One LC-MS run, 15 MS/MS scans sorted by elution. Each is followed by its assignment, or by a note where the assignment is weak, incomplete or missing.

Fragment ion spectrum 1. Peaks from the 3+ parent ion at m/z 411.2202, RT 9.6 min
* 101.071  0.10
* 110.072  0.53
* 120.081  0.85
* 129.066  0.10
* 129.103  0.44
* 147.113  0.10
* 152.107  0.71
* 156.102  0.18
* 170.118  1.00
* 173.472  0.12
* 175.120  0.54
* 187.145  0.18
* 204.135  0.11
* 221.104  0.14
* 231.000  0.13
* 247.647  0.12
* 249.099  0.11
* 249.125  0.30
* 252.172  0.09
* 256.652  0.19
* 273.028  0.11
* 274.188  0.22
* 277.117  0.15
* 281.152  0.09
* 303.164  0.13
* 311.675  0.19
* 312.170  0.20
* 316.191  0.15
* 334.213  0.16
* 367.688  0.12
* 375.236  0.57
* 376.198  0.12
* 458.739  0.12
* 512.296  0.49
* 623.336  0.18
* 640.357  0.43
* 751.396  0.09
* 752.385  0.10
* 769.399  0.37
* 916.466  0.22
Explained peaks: 175.120 is y1 +R; 274.188 is y2 +V; 375.236 is y3 +T; 512.296 is y4 +H; 256.652 is y4^2+; 640.357 is y5 +Q; 769.399 is y6 +E; 916.466 is y7 +F; 458.739 is y7^2+; 316.191 is b2 +TK[hydroxyisobutyryl]; 247.647 is y4-H2O^2+; 311.675 is y5-H2O^2+; 312.170 is y5-NH3^2+; 751.396 is y6-H2O; 376.198 is y6-H2O^2+; 249.125 is int FE-CO; 277.117 is int FE; 101.071 is imm Q; 110.072 is imm H; 120.081 is imm F
Best match: TK[hydroxyisobutyryl]FEQHTVR, probability 90%
Chemical formula: C54H86N16O17 | Intensity explained: 58% | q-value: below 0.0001

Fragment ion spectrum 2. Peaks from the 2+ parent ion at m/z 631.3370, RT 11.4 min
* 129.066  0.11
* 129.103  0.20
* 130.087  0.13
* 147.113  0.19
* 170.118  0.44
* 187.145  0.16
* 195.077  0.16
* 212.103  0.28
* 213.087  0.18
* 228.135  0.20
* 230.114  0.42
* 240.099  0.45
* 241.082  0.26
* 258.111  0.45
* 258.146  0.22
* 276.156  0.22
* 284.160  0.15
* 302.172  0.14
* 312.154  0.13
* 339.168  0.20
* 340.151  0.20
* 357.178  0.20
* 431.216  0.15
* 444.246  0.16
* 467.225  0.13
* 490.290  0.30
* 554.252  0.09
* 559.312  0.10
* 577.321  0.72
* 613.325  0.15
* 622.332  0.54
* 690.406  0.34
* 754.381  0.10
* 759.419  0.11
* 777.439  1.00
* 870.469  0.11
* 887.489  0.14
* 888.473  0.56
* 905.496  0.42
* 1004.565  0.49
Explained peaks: 147.113 is y1 +K; 276.156 is y2 +E; 490.290 is y3 +K[hydroxyisobutyryl]; 577.321 is y4 +S; 690.406 is y5 +L; 777.439 is y6 +S; 905.496 is y7 +Q; 1004.565 is y8 +V; 258.111 is b2 +QE; 357.178 is b3 +V; 129.103 is y1-H2O; 130.087 is y1-NH3; 258.146 is y2-H2O; 559.312 is y4-H2O; 887.489 is y7-H2O; 888.473 is y7-NH3; 444.246 is y7-H2O^2+; 240.099 is b2-H2O; 241.082 is b2-NH3; 339.168 is b3-H2O; 340.151 is b3-NH3; 467.225 is b4-H2O; 754.381 is b7-H2O; 230.114 is a2; 622.332 is prec-H2O^2+; 228.135 is int VQ; 284.160 is int SK[hydroxyisobutyryl]-H2O; 302.172 is int SK[hydroxyisobutyryl]; 431.216 is int SK[hydroxyisobutyryl]E
Best match: QEVQSLSK[hydroxyisobutyryl]EK, probability 90%
Chemical formula: C53H92N14O21 | Intensity explained: 82% | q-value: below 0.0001

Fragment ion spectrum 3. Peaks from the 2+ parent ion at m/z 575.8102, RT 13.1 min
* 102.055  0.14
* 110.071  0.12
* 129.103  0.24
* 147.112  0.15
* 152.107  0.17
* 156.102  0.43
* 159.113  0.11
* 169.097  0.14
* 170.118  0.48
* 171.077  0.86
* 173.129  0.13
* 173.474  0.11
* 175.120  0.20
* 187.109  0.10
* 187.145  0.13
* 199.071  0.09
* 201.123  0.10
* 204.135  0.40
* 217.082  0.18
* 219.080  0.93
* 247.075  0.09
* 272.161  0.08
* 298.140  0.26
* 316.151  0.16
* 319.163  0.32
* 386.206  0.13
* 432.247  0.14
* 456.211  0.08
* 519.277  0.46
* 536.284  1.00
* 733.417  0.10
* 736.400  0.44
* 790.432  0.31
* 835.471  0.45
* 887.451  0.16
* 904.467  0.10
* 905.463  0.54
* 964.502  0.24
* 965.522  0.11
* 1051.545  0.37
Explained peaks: 175.120 is y1 +R; 536.284 is y4 +PTY; 736.400 is y5 +K[Lactyl]; 835.471 is y6 +V; 964.502 is y7 +E; 1051.545 is y8 +S; 187.109 is b2 +VS; 316.151 is b3 +E; 169.097 is b2-H2O; 298.140 is b3-H2O; 159.113 is a2; 102.055 is imm E
Best match: VSEVK[Lactyl]PTYR, probability 90%
Chemical formula: C51H83N13O17 | Intensity explained: 34%

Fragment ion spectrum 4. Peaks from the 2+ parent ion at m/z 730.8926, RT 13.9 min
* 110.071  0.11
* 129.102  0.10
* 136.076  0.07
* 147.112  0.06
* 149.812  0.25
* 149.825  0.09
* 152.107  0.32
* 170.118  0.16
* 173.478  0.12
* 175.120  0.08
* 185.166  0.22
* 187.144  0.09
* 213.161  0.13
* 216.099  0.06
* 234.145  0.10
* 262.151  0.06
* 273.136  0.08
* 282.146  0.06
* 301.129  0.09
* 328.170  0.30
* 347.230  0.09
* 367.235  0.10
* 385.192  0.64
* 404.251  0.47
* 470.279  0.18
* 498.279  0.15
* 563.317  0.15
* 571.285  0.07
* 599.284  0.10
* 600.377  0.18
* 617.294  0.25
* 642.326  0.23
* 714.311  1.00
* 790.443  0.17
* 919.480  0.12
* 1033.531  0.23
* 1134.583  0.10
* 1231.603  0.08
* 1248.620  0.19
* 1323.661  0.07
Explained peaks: 175.120 is y1 +R; 262.151 is y2 +S; 563.317 is y4 +SK[hydroxyisobutyryl]; 790.443 is y6 +NL; 919.480 is y7 +E; 1033.531 is y8 +N; 1134.583 is y9 +T; 1248.620 is y10 +N; 213.161 is b2 +LV; 1231.603 is y10-NH3; 185.166 is a2
Best match: LVNTNENLSK[hydroxyisobutyryl]SR, probability 90%
Chemical formula: C60H105N19O23 | Intensity explained: 21% | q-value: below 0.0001

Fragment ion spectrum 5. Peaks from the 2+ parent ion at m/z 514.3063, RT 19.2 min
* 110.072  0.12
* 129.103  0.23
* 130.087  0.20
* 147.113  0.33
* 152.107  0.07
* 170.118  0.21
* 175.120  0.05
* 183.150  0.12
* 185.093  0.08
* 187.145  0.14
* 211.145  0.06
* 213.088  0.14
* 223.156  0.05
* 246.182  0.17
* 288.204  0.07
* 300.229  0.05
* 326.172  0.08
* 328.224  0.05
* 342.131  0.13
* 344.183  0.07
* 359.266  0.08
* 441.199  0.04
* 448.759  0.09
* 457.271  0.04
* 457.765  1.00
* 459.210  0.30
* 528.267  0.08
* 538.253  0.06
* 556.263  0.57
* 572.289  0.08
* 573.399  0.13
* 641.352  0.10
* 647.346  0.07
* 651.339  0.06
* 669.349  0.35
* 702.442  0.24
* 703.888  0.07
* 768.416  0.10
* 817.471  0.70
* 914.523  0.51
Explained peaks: 147.113 is y1 +K; 246.182 is y2 +V; 359.266 is y3 +I; 573.399 is y4 +K[hydroxyisobutyryl]; 702.442 is y5 +E; 817.471 is y6 +D; 914.523 is y7 +P; 457.765 is y7^2+; 211.145 is b2 +LP; 326.172 is b3 +D; 669.349 is b5 +EK[hydroxyisobutyryl]; 129.103 is y1-H2O; 130.087 is y1-NH3; 448.759 is y7-H2O^2+; 651.339 is b5-H2O; 183.150 is a2; 641.352 is a5; 185.093 is int PD-CO; 213.088 is int PD; 300.229 is int K[hydroxyisobutyryl]I-CO; 328.224 is int K[hydroxyisobutyryl]I; 342.131 is int PDE; 344.183 is int EK[hydroxyisobutyryl]; 441.199 is int DEK[hydroxyisobutyryl]-H2O; 459.210 is int DEK[hydroxyisobutyryl]; 556.263 is int PDEK[hydroxyisobutyryl]; 768.416 is int PDEK[hydroxyisobutyryl]IV
Best match: LPDEK[hydroxyisobutyryl]IVK, probability 90%
Chemical formula: C47H82N10O15 | Intensity explained: 84% | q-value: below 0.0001

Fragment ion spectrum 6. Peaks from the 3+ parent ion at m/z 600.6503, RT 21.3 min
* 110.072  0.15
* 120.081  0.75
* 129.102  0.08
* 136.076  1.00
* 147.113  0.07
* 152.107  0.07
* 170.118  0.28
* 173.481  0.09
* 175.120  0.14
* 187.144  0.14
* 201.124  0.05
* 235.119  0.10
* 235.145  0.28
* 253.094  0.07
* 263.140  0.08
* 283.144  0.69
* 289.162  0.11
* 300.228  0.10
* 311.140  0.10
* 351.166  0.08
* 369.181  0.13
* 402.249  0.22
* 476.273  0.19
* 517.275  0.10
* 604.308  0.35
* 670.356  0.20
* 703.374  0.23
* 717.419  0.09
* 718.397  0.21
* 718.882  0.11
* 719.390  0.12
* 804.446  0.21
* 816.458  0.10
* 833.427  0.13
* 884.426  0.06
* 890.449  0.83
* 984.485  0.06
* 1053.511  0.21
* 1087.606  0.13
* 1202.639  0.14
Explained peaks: 175.120 is y1 +R; 289.162 is y2 +N; 402.249 is y3 +I; 517.275 is y4 +D; 604.308 is y5 +S; 703.374 is y6 +V; 816.458 is y7 +L; 1087.606 is y9 +GK[hydroxyisobutyryl]; 1202.639 is y10 +D; 670.356 is y11^2+ +H; 718.882 is y12^2+ +P; 263.140 is b2 +VY; 984.485 is b8; 235.145 is a2; 235.119 is int PH; 253.094 is int HD; 110.072 is imm H; 136.076 is imm Y; 719.390 is y12^2+ M+1
Best match: VYTPHDGK[hydroxyisobutyryl]LVSDINR, probability 90%
Chemical formula: C79H126N22O26 | Intensity explained: 45% | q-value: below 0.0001

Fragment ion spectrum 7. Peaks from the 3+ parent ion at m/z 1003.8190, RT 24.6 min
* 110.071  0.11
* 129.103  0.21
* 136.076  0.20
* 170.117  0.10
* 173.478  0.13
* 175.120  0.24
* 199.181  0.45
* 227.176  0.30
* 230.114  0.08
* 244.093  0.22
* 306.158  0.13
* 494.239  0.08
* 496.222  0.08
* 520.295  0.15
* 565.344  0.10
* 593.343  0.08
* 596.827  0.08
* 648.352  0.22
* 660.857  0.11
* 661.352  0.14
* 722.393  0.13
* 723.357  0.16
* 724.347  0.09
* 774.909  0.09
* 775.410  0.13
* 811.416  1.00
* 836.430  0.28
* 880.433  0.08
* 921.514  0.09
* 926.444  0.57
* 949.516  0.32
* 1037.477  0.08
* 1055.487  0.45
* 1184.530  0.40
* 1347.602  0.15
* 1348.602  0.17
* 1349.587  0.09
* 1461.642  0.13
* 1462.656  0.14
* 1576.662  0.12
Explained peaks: 175.120 is y1 +R; 306.158 is y2 +M; 520.295 is y3 +K[hydroxyisobutyryl]; 648.352 is y4 +Q; 811.416 is y5 +Y; 926.444 is y6 +D; 1055.487 is y7 +E; 1184.530 is y8 +E; 1347.602 is y9 +Y; 1461.642 is y10 +N; 1576.662 is y11 +D; 227.176 is b2 +LL; 593.343 is b5 +TQH; 722.393 is b6 +E; 836.430 is b7 +N; 949.516 is b8 +I; 660.857 is b11^2+ +KNE; 774.909 is b13^2+ +ID; 1037.477 is y7-H2O; 199.181 is a2; 565.344 is a5; 921.514 is a8; 230.114 is int TQ; 244.093 is int EN; 494.239 is int HENI; 110.071 is imm H; 136.076 is imm Y; 775.410 is b13^2+ M+1; 1348.602 is y9 M+1; 1462.656 is y10 M+1
Best match: LLTQHENIKNEIDNYEEDYQK[hydroxyisobutyryl]MR, probability 90%
Chemical formula: C129H201N35O46S | Intensity explained: 85% | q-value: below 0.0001

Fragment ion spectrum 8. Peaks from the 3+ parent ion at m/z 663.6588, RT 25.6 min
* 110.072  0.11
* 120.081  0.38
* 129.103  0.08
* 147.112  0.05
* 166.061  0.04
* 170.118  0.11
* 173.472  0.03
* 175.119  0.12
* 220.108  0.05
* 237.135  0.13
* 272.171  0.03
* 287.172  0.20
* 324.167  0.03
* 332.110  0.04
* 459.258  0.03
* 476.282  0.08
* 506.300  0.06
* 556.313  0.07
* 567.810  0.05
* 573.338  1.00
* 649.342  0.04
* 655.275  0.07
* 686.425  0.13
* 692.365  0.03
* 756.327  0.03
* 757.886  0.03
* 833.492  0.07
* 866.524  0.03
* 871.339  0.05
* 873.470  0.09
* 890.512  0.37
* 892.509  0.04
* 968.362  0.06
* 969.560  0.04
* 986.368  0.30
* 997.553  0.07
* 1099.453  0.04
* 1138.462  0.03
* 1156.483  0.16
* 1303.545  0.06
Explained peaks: 175.119 is y1 +R; 476.282 is y3 +SK[hydroxyisobutyryl]; 573.338 is y4 +P; 287.172 is y4^2+; 686.425 is y5 +I; 833.492 is y6 +F; 890.512 is y7 +G; 237.135 is b2 +VH; 324.167 is b3 +S; 655.275 is b6 +DSE; 756.327 is b7 +T; 871.339 is b8 +D; 986.368 is b9 +D; 1099.453 is b10 +I; 1156.483 is b11 +G; 1303.545 is b12 +F; 459.258 is y3-NH3; 556.313 is y4-NH3; 873.470 is y7-NH3; 968.362 is b9-H2O; 1138.462 is b11-H2O; 332.110 is int DSE; 110.072 is imm H; 120.081 is imm F
Best match: VHSDSETDDIGFIPSK[hydroxyisobutyryl]R, probability 90%
Chemical formula: C85H133N23O32 | Intensity explained: 82% | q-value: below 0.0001

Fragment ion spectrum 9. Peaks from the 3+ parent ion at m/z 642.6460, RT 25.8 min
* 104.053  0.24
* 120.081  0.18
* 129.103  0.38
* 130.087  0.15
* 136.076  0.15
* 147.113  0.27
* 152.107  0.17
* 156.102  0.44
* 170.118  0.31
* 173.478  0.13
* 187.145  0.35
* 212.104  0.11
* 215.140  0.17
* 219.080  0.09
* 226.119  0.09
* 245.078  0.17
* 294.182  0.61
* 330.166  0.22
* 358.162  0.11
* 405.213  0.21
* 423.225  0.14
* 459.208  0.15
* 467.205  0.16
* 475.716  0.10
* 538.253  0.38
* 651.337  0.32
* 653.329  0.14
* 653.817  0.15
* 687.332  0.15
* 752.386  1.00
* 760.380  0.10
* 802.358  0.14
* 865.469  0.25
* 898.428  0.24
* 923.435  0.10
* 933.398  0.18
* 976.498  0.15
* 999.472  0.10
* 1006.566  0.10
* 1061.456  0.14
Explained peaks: 147.113 is y1 +K; 294.182 is y2 +F; 423.225 is y3 +E; 538.253 is y4 +D; 651.337 is y5 +L; 752.386 is y6 +T; 865.469 is y7 +I; 933.398 is b7; 467.205 is b7^2+; 1061.456 is b8 +Q; 129.103 is y1-H2O; 130.087 is y1-NH3; 405.213 is y3-H2O; 976.498 is y8-NH3; 219.080 is a2; 187.145 is int IT-CO; 215.140 is int IT; 245.078 is int DE; 330.166 is int K[hydroxyisobutyryl]D; 358.162 is int LDE; 459.208 is int TLDE; 104.053 is imm M; 120.081 is imm F
Best match: MDKNK[hydroxyisobutyryl]DDQITLDEFK, probability 50% / MDK[hydroxyisobutyryl]NKDDQITLDEFK, probability 40%
The doubt is over which residue is modified.

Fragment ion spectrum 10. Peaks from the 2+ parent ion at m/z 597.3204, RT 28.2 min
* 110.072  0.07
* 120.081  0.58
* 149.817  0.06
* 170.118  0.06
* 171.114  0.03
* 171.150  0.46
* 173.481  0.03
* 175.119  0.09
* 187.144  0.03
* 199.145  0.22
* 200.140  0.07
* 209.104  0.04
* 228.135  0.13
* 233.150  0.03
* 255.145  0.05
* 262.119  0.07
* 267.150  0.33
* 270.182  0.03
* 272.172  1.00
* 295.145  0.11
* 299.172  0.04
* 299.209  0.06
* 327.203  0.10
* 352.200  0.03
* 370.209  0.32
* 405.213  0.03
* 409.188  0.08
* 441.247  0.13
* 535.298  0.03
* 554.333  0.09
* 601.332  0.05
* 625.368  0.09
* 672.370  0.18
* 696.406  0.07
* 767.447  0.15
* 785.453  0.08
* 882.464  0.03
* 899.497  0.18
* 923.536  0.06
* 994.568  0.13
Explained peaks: 175.119 is y1 +R; 272.172 is y2 +P; 601.332 is y4 +K[hydroxyisobutyryl]D; 672.370 is y5 +A; 785.453 is y6 +I; 899.497 is y7 +N; 295.145 is b2 +FF; 409.188 is b3 +N; 255.145 is y2-NH3; 767.447 is y6-H2O; 882.464 is y7-NH3; 441.247 is y7-H2O^2+; 267.150 is a2; 200.140 is int NI-CO; 228.135 is int NI; 262.119 is int FN; 299.172 is int NIA; 120.081 is imm F
Best match: FFNIAK[hydroxyisobutyryl]DPR, probability 90%
Chemical formula: C56H84N14O15 | Intensity explained: 62% | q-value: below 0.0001

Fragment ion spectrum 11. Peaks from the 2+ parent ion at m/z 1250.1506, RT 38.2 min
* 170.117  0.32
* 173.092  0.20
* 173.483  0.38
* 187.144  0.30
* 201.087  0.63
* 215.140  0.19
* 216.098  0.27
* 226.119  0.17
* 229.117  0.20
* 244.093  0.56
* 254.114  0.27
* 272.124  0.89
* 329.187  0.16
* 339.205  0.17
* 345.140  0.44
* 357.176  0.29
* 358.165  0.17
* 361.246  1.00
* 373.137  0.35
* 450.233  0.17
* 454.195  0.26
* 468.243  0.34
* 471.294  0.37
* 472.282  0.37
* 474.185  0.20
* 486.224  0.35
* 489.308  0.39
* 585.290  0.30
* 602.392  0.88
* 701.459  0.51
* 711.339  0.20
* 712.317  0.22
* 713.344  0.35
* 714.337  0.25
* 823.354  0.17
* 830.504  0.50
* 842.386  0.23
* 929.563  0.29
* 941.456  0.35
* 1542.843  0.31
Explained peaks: 361.246 is y2 +K[hydroxyisobutyryl]K; 489.308 is y3 +Q; 602.392 is y4 +L; 701.459 is y5 +V; 830.504 is y6 +E; 929.563 is y7 +V; 1542.843 is y13; 201.087 is b2 +EA; 272.124 is b3 +A; 471.294 is y3-H2O; 472.282 is y3-NH3; 254.114 is b3-H2O; 468.243 is b5-H2O; 711.339 is b7-H2O; 712.317 is b7-NH3; 173.092 is a2; 187.144 is int LT-CO; 215.140 is int LT; 216.098 is int TN; 229.117 is int EV; 244.093 is int NE; 345.140 is int TNE; 357.176 is int EQV; 358.165 is int EEV; 373.137 is int NEE; 474.185 is int TNEE; 486.224 is int DLEQ
Best match: EAALTNEEVGADLEQVEVLQK[hydroxyisobutyryl]K, probability 30% / EAALTNEEVGADLEQVEVLQKK[hydroxyisobutyryl], probability 10%
The doubt is over which residue is modified.

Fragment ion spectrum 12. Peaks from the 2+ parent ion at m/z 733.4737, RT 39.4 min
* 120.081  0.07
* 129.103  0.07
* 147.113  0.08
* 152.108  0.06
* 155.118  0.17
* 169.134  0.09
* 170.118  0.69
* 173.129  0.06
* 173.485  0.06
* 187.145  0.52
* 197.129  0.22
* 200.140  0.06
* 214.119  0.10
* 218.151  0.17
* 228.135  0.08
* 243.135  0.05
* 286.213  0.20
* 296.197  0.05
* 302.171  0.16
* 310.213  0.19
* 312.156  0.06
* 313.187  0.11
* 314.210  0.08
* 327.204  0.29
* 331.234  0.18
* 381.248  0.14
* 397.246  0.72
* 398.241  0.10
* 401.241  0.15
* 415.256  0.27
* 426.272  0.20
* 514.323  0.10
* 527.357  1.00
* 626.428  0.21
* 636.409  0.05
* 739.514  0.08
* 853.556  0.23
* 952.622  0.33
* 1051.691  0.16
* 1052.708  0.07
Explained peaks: 147.113 is y1 +K; 218.151 is y2 +A; 331.234 is y3 +I; 527.357 is y5 +PV; 626.428 is y6 +V; 739.514 is y7 +I; 853.556 is y8 +N; 952.622 is y9 +V; 1051.691 is y10 +V; 415.256 is b3 +LSK[hydroxyisobutyryl]; 514.323 is b4 +V; 129.103 is y1-H2O; 200.140 is y2-H2O; 314.210 is y3-NH3; 397.246 is b3-H2O; 173.129 is a2; 169.134 is int VP-CO; 197.129 is int VP; 214.119 is int VN; 228.135 is int NI; 296.197 is int VPV; 302.171 is int SK[hydroxyisobutyryl]; 310.213 is int IVP; 313.187 is int VVN; 327.204 is int VNI; 381.248 is int PVIA; 401.241 is int SK[hydroxyisobutyryl]V; 426.272 is int VVNI
Best match: LSK[hydroxyisobutyryl]VVNIVPVIAK, probability 90%
Chemical formula: C69H124N16O18 | Intensity explained: 72% | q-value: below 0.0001

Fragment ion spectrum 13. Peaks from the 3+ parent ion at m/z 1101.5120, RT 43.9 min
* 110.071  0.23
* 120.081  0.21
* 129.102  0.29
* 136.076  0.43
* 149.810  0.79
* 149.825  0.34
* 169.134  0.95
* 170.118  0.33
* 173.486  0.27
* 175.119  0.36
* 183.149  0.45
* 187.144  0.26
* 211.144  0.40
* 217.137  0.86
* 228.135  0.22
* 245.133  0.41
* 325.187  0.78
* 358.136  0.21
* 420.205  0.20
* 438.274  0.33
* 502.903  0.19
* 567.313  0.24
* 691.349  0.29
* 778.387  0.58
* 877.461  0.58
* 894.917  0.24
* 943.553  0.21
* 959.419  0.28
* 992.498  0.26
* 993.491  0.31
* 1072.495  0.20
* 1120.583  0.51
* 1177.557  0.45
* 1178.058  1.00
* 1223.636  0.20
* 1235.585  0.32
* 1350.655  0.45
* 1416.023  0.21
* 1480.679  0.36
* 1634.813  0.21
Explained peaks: 175.119 is y1 +R; 420.205 is y3 +MN; 691.349 is y5 +GK[hydroxyisobutyryl]; 778.387 is y6 +S; 877.461 is y7 +V; 992.498 is y8 +D; 1120.583 is y9 +K; 1235.585 is y10 +D; 1480.679 is y12 +MN; 1072.495 is y17^2+; 1177.557 is y19^2+ +PL; 245.133 is b2 +LM; 217.137 is a2; 325.187 is int PLN; 438.274 is int LPLN; 567.313 is int PLNIE; 120.081 is imm F; 1178.058 is y19^2+ M+1
Best match: LMSSNSTDLPLNIEC[Carbamidomethyl]FMNDKDVSGK[hydroxyisobutyryl]MNR, probability 40%

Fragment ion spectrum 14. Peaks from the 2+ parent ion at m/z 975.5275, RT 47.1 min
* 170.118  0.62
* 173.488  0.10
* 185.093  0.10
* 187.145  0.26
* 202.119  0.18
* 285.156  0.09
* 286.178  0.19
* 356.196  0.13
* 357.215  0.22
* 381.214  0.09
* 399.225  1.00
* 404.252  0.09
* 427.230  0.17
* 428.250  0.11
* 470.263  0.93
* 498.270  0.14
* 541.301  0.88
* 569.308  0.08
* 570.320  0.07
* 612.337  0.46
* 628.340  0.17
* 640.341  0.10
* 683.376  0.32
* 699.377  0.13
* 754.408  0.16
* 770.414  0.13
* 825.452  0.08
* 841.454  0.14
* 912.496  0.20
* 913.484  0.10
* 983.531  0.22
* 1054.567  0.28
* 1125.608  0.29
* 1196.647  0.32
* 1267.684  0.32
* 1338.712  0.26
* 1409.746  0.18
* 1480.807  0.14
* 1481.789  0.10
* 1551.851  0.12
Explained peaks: none
Best match: unknown

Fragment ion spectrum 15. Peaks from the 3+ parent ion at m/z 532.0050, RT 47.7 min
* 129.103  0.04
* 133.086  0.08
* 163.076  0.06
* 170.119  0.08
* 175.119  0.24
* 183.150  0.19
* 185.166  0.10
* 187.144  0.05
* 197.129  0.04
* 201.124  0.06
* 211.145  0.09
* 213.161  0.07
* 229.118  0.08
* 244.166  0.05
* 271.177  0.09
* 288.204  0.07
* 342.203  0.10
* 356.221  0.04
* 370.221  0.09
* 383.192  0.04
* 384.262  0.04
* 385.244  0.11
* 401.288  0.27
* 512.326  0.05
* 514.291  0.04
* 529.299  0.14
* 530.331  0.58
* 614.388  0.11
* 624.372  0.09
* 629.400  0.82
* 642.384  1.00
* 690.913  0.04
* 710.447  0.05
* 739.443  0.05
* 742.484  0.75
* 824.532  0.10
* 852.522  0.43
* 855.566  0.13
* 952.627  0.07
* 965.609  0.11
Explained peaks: 175.119 is y1 +R; 288.204 is y2 +L; 401.288 is y3 +L; 530.331 is y4 +E; 629.400 is y5 +V; 742.484 is y6 +L; 855.566 is y7 +I; 952.627 is y8 +P; 529.299 is b4; 642.384 is b5 +L; 739.443 is b6 +P; 370.221 is b6^2+; 852.522 is b7 +I; 965.609 is b8 +L; 710.447 is b12^2+; 271.177 is y2-NH3; 384.262 is y3-NH3; 512.326 is y4-H2O; 624.372 is b5-H2O; 614.388 is a5; 824.532 is a7; 183.150 is int LP-CO; 185.166 is int LV-CO; 201.124 is int VE-CO; 211.145 is int LP; 213.161 is int LV; 229.118 is int VE; 342.203 is int LVE; 356.221 is int ELL; 385.244 is int K[hydroxyisobutyryl]GL; 514.291 is int EK[hydroxyisobutyryl]GL
Best match: KEK[hydroxyisobutyryl]GLPILVELLR, probability 80% / K[hydroxyisobutyryl]EKGLPILVELLR, probability 5%
The doubt is over which residue is modified.

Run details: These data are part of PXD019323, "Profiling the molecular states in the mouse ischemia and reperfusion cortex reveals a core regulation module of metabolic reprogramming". The sample was sourced from Mus musculus. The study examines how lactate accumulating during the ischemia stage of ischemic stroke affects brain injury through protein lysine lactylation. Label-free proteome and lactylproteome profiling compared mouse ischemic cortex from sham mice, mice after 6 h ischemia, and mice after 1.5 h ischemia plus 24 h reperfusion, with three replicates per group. Digestion: trypsin. Spectra from Q Exactive Plus, fragmentation method HCD.